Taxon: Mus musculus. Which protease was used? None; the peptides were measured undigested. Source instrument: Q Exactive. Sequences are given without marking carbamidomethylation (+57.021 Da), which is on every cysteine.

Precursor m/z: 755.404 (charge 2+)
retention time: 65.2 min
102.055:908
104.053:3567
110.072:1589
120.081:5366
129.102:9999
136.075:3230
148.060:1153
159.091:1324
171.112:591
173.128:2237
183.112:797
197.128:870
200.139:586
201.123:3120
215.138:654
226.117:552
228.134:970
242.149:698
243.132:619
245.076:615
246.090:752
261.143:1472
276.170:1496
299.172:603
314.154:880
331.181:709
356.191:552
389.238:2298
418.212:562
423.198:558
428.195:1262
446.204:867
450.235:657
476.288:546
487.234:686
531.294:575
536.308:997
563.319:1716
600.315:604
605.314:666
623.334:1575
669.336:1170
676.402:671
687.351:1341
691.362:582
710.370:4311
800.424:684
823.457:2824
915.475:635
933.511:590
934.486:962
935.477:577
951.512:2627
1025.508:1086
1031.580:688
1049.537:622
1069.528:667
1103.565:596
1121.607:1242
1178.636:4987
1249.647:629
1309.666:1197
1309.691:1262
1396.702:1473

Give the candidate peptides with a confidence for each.
LSMGGLQISSFKLE
Certainty: very high, 99%

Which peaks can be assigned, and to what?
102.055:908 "immonium E"
104.053:3567 "immonium M"
110.072:1589 "?"
120.081:5366 "immonium F"
129.102:9999 "?"
136.075:3230 "?"
148.060:1153 "y1"
159.091:1324 "?"
171.112:591 "internal GL"
173.128:2237 "a2"
183.112:797 "b2-H2O"
197.128:870 "?"
200.139:586 "?"
201.123:3120 "b2"
215.138:654 "?"
226.117:552 "?"
228.134:970 "internal GGL"
242.149:698 "internal LQ"
243.132:619 "y2-H2O"
245.076:615 "?"
246.090:752 "internal MGG"
261.143:1472 "y2"
276.170:1496 "internal FK"
299.172:603 "internal GLQ"
314.154:880 "b3-H2O"
331.181:709 "?"
356.191:552 "internal GGLQ"
389.238:2298 "y3"
418.212:562 "a5"
423.198:558 "?"
428.195:1262 "b5-H2O"
446.204:867 "b5"
450.235:657 "internal SSFK"
476.288:546 "internal SFKL"
487.234:686 "?"
531.294:575 "?"
536.308:997 "y4"
563.319:1716 "?"
600.315:604 "?"
605.314:666 "?"
623.334:1575 "y5"
669.336:1170 "b7-H2O"
676.402:671 "?"
687.351:1341 "b7"
691.362:582 "?"
710.370:4311 "y6"
800.424:684 "b8"
823.457:2824 "y7"
915.475:635 "?"
933.511:590 "y8-H2O"
934.486:962 "y8-NH3"
935.477:577 "?"
951.512:2627 "y8"
1025.508:1086 "?"
1031.580:688 "?"
1049.537:622 "?"
1069.528:667 "?"
1103.565:596 "b11-H2O"
1121.607:1242 "y10"
1178.636:4987 "y11"
1249.647:629 "b12"
1309.666:1197 "?"
1309.691:1262 "y12"
1396.702:1473 "y13"